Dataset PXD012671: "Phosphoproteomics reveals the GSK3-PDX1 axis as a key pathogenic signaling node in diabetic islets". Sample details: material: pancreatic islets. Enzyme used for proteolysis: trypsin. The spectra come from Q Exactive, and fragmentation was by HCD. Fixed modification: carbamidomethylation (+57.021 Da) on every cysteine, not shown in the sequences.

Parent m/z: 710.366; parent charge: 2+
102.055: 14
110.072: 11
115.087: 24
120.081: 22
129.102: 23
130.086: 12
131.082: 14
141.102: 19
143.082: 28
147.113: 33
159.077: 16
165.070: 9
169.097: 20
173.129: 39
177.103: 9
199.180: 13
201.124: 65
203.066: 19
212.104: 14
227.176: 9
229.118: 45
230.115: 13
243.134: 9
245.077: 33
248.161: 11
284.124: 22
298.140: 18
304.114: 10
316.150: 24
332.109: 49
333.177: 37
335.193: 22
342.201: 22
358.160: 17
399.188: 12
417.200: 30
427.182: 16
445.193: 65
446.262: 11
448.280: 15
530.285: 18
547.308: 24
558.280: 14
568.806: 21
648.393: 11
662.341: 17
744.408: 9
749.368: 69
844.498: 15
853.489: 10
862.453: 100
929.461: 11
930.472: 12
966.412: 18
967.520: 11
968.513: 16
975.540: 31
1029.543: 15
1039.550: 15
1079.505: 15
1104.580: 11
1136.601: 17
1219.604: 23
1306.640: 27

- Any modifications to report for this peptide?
  None to report.

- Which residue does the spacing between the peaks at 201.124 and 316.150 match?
  For a gap of 115.026, the match is aspartate (D), with residue mass 115.027.

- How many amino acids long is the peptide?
  Residues: 13.

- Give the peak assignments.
  immonium E = 102.055, y1-H2O = 129.102, y1-NH3 = 130.086, y1 = 147.113, a2 = 173.129, internal IL-CO = 199.180, b2 = 201.124, internal SD = 203.066, internal IL = 227.176, internal EI = 243.134, internal DE = 245.077, b3-H2O = 298.140, internal SDT = 304.114, b3 = 316.150, internal SDE = 332.109, y3 = 333.177, internal DEI = 358.160, a4 = 417.200, b4-H2O = 427.182, b4 = 445.193, y4 = 446.262, y5-NH3 = 530.285, y5 = 547.308, b5 = 558.280, y6 = 662.341, y7 = 749.368, y8 = 862.453, y9 = 975.540, y10 = 1104.580, y11 = 1219.604, y12 = 1306.640

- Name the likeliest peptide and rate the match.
  ISDEILSDTIGEK - 99%

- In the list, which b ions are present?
  b2, b3, b4 and b5.

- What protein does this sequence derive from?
  Transmembrane protein 184C (TMEM184C, Q9NVA4, Homo sapiens), residues 416 to 428.

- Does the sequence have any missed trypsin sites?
  Missed sites: 0.